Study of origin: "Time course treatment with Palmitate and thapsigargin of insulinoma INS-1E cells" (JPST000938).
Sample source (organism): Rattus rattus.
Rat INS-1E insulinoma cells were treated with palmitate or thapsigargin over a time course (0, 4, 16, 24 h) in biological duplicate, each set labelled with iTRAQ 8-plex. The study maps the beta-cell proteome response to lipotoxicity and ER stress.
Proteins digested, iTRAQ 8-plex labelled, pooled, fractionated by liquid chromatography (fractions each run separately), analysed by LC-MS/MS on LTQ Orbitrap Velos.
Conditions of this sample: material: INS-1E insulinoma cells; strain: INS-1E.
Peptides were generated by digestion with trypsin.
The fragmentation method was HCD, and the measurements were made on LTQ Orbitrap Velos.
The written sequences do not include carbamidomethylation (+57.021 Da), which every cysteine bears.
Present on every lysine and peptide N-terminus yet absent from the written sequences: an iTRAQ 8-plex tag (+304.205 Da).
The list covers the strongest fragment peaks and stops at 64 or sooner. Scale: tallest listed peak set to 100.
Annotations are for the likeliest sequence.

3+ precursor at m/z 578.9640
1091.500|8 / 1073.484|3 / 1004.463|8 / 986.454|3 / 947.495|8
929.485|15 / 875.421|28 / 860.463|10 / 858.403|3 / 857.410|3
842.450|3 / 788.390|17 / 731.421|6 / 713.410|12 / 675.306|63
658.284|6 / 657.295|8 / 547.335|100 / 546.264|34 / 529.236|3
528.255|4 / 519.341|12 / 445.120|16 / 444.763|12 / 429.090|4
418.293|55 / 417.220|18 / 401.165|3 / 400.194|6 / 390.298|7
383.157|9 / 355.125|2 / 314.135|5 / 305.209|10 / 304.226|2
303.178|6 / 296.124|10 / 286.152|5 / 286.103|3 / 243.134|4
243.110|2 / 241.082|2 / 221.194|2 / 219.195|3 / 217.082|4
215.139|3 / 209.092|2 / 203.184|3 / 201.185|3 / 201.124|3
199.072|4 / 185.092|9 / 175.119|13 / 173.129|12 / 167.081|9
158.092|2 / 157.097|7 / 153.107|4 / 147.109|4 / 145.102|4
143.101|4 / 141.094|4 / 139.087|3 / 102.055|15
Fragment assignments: 175.119 [y1 +R]; 303.178 [y2 +Q]; 417.220 [y3 +N]; 546.264 [y4 +E]; 675.306 [y5 +E]; 788.390 [y6 +L]; 875.421 [y7 +S]; 1004.463 [y8 +E]; 1091.500 [y9 +S]; 418.293 [b1 +L]; 547.335 [b2 +E]; 731.421 [b4 +PS]; 860.463 [b5 +E]; 947.495 [b6 +S]; 158.092 [y1-NH3]; 286.152 [y2-NH3]; 400.194 [y3-NH3]; 528.255 [y4-H2O]; 529.236 [y4-NH3]; 657.295 [y5-H2O]; 658.284 [y5-NH3]; 857.410 [y7-H2O]; 858.403 [y7-NH3]; 986.454 [y8-H2O]; 1073.484 [y9-H2O]; 713.410 [b4-H2O]; 842.450 [b5-H2O]; 929.485 [b6-H2O]; 390.298 [a1]; 519.341 [a2]; 157.097 [internal-PS-CO]; 167.081 [internal-PS-H2O]; 173.129 [internal-SL-CO]; 185.092 [internal-PS]; 199.072 [internal-SE-H2O]; 201.124 [internal-SL]; 215.139 [internal-LE-CO]; 217.082 [internal-SE]; 243.110 [internal-NQ]; 243.134 [internal-LE]; 296.124 [internal-EPS-H2O]; 314.135 [internal-EPS]; 401.165 [internal-PSES]; 102.055 [immonium E]; 305.209 [intact tag]
Call: LEPSESLEENQR
Chance of being right: 99%
Could also be: none
Elemental formula: C65[13C]7H119N20[15N]O28
Mass error: -2.1 ppm
Share of listed intensity explained: 87%
Bond coverage: 11 of 11
From protein: Neurofibromin (Nf1, P97526)
Residues: 1328-1339
Precursor neutral mass: 1733.870 Da
Residues whose order the peaks leave open: none